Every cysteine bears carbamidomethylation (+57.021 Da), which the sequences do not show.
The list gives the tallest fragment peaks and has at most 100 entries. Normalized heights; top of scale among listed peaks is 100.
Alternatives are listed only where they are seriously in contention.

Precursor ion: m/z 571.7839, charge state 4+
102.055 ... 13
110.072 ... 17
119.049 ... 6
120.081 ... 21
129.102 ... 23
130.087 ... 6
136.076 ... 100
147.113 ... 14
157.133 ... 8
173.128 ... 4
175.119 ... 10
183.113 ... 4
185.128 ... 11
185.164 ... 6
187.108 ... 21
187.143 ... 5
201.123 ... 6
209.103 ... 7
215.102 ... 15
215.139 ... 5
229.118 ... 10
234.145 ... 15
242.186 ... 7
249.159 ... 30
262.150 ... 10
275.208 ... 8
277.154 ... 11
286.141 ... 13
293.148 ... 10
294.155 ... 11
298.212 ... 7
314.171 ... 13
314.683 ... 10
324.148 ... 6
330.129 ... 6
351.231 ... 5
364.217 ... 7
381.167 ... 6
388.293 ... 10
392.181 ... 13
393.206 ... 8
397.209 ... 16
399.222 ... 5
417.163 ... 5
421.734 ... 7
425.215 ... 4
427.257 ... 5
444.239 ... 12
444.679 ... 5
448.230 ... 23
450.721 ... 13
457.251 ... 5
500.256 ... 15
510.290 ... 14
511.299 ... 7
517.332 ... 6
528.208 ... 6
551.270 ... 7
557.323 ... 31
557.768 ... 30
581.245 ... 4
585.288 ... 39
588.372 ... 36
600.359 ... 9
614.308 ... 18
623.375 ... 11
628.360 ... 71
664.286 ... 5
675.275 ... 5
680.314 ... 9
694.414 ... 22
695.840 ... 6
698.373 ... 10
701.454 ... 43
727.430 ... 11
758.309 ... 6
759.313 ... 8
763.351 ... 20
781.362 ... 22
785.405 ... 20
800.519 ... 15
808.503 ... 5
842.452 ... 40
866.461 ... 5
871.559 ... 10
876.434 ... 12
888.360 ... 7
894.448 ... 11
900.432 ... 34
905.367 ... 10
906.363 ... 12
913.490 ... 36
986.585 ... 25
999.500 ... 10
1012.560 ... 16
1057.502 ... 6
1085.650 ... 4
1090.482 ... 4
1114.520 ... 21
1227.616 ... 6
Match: VGHWAETLYLDVDSIHWSR
Conf.: 99%
Modified residues: none; Elemental formula: C105H150N28O30; Theoretical neutral mass: 2283.1073 Da; Bonds covered: 15 of 18; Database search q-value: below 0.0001; Species: Mus musculus; Precursor neutral mass: 2283.106 Da; Stretches of unproven order: V1-H3, W4-A5
Peak identities: y1 175.119, y2 262.150, y3 448.230, y4 585.288, y4^2 293.148, y5 698.373, y6 785.405, y6^2 393.206, y7 900.432, y7^2 450.721, y8 999.500, y8^2 500.256, y9 1114.520, y9^2 557.768, y10 1227.616, y10^2 614.308, y11^2 695.840, b3 294.155, b5 551.270, b6 680.314, b7 781.362, b8 894.448, b9 1057.502, b7-H2O 763.351, b8-H2O 876.434, a2 129.102, DVD internal 330.129, GHW internal 381.167, YLD internal 392.181, DVDS internal 417.163, immonium E 102.055, immonium H 110.072, immonium Y 136.076
Likely also present: AHMGMFTELAILYSK, charge 3, m/z 571.29; its peaks: y1 147.113, b2 209.103, y2 234.145, y3 397.209, y4 510.290, b5 528.208, y5 623.375, b6 675.275, y6 694.414, b8 905.367

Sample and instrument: Species sampled: Mus musculus. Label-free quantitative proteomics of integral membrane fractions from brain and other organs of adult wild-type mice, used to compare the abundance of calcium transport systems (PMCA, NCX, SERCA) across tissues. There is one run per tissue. The proteins underwent trypsin digestion.